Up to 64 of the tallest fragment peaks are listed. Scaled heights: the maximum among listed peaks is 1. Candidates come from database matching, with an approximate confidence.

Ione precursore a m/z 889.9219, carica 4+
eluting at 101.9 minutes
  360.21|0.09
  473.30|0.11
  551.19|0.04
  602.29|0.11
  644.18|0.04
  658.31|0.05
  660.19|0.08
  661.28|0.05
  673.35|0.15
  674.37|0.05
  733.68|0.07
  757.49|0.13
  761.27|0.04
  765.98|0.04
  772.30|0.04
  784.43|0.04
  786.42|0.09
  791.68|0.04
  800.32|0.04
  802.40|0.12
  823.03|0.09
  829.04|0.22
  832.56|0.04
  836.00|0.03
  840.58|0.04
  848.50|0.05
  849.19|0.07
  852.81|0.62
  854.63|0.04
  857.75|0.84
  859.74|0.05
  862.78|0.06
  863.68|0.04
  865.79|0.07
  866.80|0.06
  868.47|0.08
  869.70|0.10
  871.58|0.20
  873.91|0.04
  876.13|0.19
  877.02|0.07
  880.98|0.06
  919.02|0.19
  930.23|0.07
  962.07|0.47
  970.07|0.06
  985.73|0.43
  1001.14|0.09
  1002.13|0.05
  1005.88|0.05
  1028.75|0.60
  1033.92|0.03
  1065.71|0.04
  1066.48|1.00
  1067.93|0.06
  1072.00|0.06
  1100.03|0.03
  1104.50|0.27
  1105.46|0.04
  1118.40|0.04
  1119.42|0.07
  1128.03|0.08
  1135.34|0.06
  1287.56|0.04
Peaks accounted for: 1066.48 [b25+++]; 852.81 [b19+++]; 1028.75 [b24+++]; 962.07 [b22+++]; 985.73 [b23+++]; 1104.50 [b26+++]; 829.04 [b18+++]; 871.58 [b3]; 673.35 [y6]; 802.40 [y7]; 602.29 [y5]; 473.30 [y4]; 786.42 [b17+++]; 360.21 [y3]; 674.37 [y6 iso1]; 784.43 [y7-H2O]; 854.63 [b3-NH3]; 1100.03 [b15++]
Candidate: [TMT6plex]-RK[TMT6plex]QDDADQDM[Oxidation]MMAGMASQAAQEAEINAR
How sure: 0.30
Alternatives: [TMT6plex]-RK[TMT6plex]QDDADQDMM[Oxidation]MAGMASQAAQEAEINAR (confidence 0.30); [TMT6plex]-RK[TMT6plex]QDDADQDMMM[Oxidation]AGMASQAAQEAEINAR (confidence 0.25); [TMT6plex]-RK[TMT6plex]QDDADQDMMMAGM[Oxidation]ASQAAQEAEINAR (confidence 0.10)
The fragments leave the site open.
Source protein: Laminin subunit gamma-1 (LAMC1, P11047)
Location: 1477-1504
Precursor neutral mass: 3555.658 Da

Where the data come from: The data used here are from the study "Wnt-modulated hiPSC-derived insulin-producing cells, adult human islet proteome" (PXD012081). In terms of species, the sample is from Homo sapiens. The sample: run type: fraction series; material: hiPSC-derived pancreatic endocrine cells and adult pancreatic islets (mixed in TMT pool); extract: basic pH reversed-phase peptide fraction. Protease for the digest: trypsin. Data were collected with CID fragmentation on Orbitrap Fusion. Low-resolution MS/MS; allow 0.5 m/z on fragment masses.